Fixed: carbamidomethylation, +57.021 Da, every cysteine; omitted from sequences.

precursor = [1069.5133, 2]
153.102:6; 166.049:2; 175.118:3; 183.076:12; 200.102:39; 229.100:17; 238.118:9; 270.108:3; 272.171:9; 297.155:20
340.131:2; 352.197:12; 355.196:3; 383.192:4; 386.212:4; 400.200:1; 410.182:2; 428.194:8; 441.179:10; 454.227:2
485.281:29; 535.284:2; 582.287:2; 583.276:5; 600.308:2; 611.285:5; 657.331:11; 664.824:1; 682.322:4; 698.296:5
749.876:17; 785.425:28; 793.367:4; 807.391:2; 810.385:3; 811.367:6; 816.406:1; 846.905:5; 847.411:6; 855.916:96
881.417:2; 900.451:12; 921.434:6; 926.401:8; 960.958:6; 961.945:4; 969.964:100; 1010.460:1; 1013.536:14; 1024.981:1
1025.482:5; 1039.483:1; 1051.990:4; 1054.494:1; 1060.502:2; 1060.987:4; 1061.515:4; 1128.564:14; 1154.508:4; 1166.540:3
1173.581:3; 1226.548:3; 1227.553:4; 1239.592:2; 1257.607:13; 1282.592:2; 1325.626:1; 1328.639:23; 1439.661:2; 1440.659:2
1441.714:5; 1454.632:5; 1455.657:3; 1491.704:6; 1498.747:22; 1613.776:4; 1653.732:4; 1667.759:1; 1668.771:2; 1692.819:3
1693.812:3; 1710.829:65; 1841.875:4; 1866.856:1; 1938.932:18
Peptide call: AQPMPDGLAEDIDKGDVNPR
Posterior probability: 99%
PTMs: none
Precursor error: +0.5 ppm
Backbone bonds with an ion: 18 of 19
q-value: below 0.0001
Source protein: Tr-type G domain-containing protein (A0A7M7G7I0)
Position in protein: 592-611
Neutral mass: 2137.012 Da
Stretches of unproven order: A1-Q2
Ion assignments:
- y1, 175.118
- y2, 272.171
- y3, 386.212
- y4, 485.281
- y5, 600.308
- y6, 657.331
- y7, 785.425
- y8, 900.451
- y9, 1013.536
- y10, 1128.564
- y11, 1257.607
- y12, 1328.639
- y12^2, 664.824
- y13, 1441.714
- y14, 1498.747
- y14^2, 749.876
- y15, 1613.776
- y15^2, 807.391
- y16, 1710.829
- y16^2, 855.916
- y17, 1841.875
- y17^2, 921.434
- y18, 1938.932
- y18^2, 969.964
- b2, 200.102
- b3, 297.155
- b4, 428.194
- b8, 810.385
- b9, 881.417
- b10, 1010.460
- b16, 1653.732
- b18, 1866.856
- y5-NH3, 583.276
- y11-H2O, 1239.592
- y16-H2O, 1692.819
- y16-NH3, 1693.812
- y16-H2O^2, 846.905
- y16-NH3^2, 847.411
- y18-H2O^2, 960.958
- y19-H2O^2, 1024.981
- y19-NH3^2, 1025.482
- b2-NH3, 183.076
- b4-H2O, 410.182
- a4, 400.200
- p-H2O^2, 1060.502
- p-NH3^2, 1060.987
- int PM, 229.100
- int PDG, 270.108
- int PDGL, 383.192
- int PMPD, 441.179
- int PDGLA, 454.227
- int PMPDGL, 611.285

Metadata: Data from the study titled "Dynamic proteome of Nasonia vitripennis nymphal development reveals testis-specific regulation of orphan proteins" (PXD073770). Biological source: Nasonia vitripennis. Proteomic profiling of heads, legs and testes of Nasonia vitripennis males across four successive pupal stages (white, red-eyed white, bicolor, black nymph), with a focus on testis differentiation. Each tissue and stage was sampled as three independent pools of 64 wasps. The digestion used trypsin. Acquired on Q Exactive HF.